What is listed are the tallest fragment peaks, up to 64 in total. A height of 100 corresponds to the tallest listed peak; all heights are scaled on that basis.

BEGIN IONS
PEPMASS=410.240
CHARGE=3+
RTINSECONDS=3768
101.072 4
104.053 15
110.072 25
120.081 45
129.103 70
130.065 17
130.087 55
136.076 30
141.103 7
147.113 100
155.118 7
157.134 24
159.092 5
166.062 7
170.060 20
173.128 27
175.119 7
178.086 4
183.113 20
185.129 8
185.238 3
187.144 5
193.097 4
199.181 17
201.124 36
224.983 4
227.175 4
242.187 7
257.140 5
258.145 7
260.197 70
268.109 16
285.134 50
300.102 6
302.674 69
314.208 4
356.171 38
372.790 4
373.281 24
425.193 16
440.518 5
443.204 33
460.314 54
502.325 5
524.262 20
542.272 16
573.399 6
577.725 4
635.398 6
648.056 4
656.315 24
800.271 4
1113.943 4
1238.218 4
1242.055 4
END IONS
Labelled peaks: y1 (147.113), y2 (260.197), y3 (373.281), y3²⁺ (187.144), y4 (460.314), y5 (573.399), b2 (285.134), b3 (356.171), b4 (443.204), b5 (542.272), b6 (656.315), y1-H2O (129.103), y1-NH3 (130.087), y2-H2O (242.187), b4-H2O (425.193), b5-H2O (524.262), a2 (257.140), int(LS-CO) (173.128), int(LS-H2O) (183.113), int(IL-CO) (199.181), int(LS) (201.124), int(IL) (227.175), int(ASV) (258.145), int(LSI) (314.208), immonium H (110.072), immonium F (120.081)
Likeliest peptide: FHASVNLSILK
Conf.: high, 99%
Mods: none
Formula: C57H93N15O15
Calculated monoisotopic mass: 1227.6976 Da
Matched intensity: 72%
Precursor neutral mass: 1227.698 Da
Residues the ladder does not order: F1-H2

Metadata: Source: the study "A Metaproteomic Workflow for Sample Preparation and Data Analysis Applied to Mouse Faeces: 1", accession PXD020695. Faecal microbial cells extracted in phosphate/Tween buffer, SDS lysis with bead beating, acetone/methanol precipitation, LysC/trypsin digestion, C18 StageTips; EASY-nLC 1200 with 20 cm C18 column, 113 min gradient, Q Exactive HF top-12 DDA with HCD. Conditions of this sample: organism: mouse gut metagenome; material: faeces. enzyme=trypsin. Recorded with HCD fragmentation (instrument: Q Exactive HF).